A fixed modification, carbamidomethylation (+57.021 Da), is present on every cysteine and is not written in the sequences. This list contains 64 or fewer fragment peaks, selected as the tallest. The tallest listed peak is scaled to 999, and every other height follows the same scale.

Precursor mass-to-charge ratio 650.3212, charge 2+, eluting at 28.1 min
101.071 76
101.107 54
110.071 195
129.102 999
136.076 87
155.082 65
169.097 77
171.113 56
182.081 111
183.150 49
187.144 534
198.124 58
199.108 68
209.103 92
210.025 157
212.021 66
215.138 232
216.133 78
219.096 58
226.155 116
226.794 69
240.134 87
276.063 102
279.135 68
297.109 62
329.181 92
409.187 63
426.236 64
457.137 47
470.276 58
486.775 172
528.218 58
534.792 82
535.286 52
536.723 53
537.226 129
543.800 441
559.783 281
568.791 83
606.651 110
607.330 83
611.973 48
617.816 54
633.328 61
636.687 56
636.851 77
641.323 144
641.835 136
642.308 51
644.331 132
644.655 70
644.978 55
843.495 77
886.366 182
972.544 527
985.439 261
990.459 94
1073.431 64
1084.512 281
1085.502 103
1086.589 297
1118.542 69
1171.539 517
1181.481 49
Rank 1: KSVVSRSVCDY
Confidence: high
Mods: only the fixed ones | Chemical formula: C54H90N16O19S | Calculated monoisotopic mass: 1298.6289 Da | Taxon: Homo sapiens | Observed mass: 1298.628 Da | Order taken from the database: S5-V8
Assignments: y1 = 182.081; y2 = 297.109; y3 = 457.137; y7 = 886.366; y8 = 985.439; y9 = 1084.512; y10 = 1171.539; b2 = 216.133; b8 = 843.495; b10 = 1118.542; b10^2 = 559.783; b2-H2O = 198.124; b2-NH3 = 199.108; a1 = 101.107; p-H2O^2 = 641.323; Y immonium = 136.076

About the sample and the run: Biological source: Homo sapiens. Experimental condition: material: prefrontal cortex, sarkosyl-insoluble filament extract; clinical group: FTLD-TDP type C; extract: sarkosyl-insoluble, chymotrypsin digest; fraction: 3. Enzyme: chymotrypsin. How were the spectra acquired? On Q Exactive Plus, using HCD.